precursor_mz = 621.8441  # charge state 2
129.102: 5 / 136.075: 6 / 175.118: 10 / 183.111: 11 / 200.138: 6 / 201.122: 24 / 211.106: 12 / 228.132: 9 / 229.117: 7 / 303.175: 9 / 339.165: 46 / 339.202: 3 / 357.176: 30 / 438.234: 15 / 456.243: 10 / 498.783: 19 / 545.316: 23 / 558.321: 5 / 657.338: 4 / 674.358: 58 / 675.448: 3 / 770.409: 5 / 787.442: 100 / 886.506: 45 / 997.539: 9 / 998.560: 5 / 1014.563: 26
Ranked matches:
- EVQVIEK(+114.04)QR, probability 0.99
Modified residues: a diglycine remnant of ubiquitin on K7
Chemical formula: C52H91N17O18
Share of listed intensity explained: 92%
Bonds covered: 7 of 8
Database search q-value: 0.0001
Organism: Mus musculus
Precursor neutral mass: 1241.674 Da
Matched peaks:
129.102: 5 ? / 136.075: 6 ? / 175.118: 10 y1 / 183.111: 11 ? / 200.138: 6 int(VQ-CO) / 201.122: 24 a2 / 211.106: 12 b2-H2O / 228.132: 9 int(VQ) / 229.117: 7 b2 / 303.175: 9 y2 / 339.165: 46 b3-H2O / 339.202: 3 ? / 357.176: 30 b3 / 438.234: 15 b4-H2O / 456.243: 10 b4 / 498.783: 19 y7-H2O(2+) / 545.316: 23 y3 / 558.321: 5 ? / 657.338: 4 y4-NH3 / 674.358: 58 y4 / 675.448: 3 ? / 770.409: 5 y5-NH3 / 787.442: 100 y5 / 886.506: 45 y6 / 997.539: 9 y7-NH3 / 998.560: 5 ? / 1014.563: 26 y7

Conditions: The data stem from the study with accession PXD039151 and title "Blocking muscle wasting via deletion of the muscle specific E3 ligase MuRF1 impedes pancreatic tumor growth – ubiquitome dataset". Organism of origin: Mus musculus. Sample details: material: tibialis anterior muscle (pooled); extract: diGly (K-ε-GG) ubiquitin remnant peptide enrichment. The digest was prepared with trypsin. Data were collected with HCD fragmentation on Orbitrap Fusion Lumos.